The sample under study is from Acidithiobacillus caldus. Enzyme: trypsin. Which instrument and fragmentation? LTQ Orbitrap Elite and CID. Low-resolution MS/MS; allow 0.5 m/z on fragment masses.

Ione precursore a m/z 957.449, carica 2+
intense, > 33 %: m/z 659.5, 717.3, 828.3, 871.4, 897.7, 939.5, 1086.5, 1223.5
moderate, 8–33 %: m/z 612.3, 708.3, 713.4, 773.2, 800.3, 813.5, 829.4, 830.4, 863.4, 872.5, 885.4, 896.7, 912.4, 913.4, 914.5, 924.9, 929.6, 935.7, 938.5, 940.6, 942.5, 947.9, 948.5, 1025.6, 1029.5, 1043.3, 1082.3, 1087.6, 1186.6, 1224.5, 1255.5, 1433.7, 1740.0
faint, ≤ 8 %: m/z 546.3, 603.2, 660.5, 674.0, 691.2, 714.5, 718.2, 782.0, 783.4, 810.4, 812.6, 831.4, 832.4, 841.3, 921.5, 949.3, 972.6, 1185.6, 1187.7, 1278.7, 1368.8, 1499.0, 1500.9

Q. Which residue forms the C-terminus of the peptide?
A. That is arginine (R).

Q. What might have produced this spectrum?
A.
1. GMYEPIHGSAPDIAGQDR: 99%

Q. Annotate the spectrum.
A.
y5 546.3
y6 659.5
y8 871.4
y9 942.5
y10 1029.5
y11 1086.5
y12 1223.5
y12(2+) 612.3
y14 1433.7
y14(2+) 717.3
y15(2+) 782.0
y16(2+) 863.4
b6 691.2
b7 828.3
b8 885.4
b9 972.6
b10 1043.3
b12 1255.5
y14-H2O(2+) 708.3
b7-H2O 810.4
a7 800.3
precursor-H2O(2+) 948.5
y6 isotope 660.5
b7 isotope 829.4
y8 isotope 872.5
y11 isotope 1087.6
y12 isotope 1224.5

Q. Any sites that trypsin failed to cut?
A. Missed cleavages: none.